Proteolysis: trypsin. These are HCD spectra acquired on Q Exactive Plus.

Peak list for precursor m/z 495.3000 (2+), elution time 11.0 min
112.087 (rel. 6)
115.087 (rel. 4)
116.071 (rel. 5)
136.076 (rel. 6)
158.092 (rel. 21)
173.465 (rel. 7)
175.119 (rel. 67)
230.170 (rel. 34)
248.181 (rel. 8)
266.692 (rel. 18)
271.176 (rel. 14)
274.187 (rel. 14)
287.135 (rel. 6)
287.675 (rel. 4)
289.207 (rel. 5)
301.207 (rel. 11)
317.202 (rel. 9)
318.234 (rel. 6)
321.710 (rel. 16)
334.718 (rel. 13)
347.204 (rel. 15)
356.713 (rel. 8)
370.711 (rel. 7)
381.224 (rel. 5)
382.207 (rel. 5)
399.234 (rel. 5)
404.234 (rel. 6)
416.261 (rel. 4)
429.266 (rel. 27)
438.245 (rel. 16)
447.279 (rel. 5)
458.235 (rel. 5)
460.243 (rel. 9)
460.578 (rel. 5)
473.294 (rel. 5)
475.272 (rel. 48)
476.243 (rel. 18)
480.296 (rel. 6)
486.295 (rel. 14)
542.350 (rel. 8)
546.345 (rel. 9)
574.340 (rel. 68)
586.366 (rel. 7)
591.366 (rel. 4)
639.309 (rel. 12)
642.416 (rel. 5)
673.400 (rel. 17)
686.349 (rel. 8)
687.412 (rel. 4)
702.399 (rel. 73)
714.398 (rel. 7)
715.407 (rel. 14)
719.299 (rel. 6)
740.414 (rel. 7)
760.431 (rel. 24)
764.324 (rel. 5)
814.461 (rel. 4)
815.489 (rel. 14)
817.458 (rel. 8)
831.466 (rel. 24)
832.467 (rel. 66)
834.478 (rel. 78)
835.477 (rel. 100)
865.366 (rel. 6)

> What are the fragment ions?
175.119: y1+ +R, 416.261: y3+ +QL, 586.366: y5+ +AV, 673.400: y6+ +S, 317.202: b1+ +(tmt)-S, 404.234: b2+ +S, 475.272: b3+ +A, 574.340: b4+ +V, 702.399: b5+ +Q, 815.489: b6+ +L, 158.092: y1-NH3+, 271.176: y2-NH3+, 399.234: y3-NH3+, 289.207: a1+, 447.279: a3+, 546.345: a4+, 486.295: p-H2O++, 112.087: imm. R-NH3, 230.170: intact tag

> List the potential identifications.
(tmt)-SSAVQLR (0.99)

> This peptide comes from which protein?
Uncharacterized protein (CTHT_0010190, G0S0J0, Chaetomium thermophilum), residues 95 to 101.

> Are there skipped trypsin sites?
No missed sites.